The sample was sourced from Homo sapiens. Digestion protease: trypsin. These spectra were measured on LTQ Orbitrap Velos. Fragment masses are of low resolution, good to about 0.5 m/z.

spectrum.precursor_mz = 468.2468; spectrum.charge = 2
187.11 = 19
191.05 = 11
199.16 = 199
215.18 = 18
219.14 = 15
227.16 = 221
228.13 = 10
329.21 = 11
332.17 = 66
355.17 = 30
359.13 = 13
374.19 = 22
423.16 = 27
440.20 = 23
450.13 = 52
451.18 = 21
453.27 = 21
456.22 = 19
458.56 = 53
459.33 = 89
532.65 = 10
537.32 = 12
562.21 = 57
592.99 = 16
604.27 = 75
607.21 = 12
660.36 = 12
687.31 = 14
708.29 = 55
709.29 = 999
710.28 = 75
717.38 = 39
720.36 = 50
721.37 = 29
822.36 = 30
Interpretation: IIFDDFR(+10.01)
Confidence in the match: secure, 98%
Alternatives: -
Modifications: a heavy SILAC label on R7; Molecular formula: C38[13C]6H64N6[15N]4O12; Calculated monoisotopic mass: 934.4788 Da; Error: +0.3 ppm; Matched intensity: 77%; Bond coverage: 4 of 6; Order not fixed by the main ion series: F6-R7
Fragment matches:
y2+ 332.17
y4+ 562.21
y5+ 709.29
y5++ 355.17
y6+ 822.36
b2+ 227.16
b3+ 374.19
b5+ 604.27
a2+ 199.16
precursor-H2O++ 459.33
y5+ iso1 710.28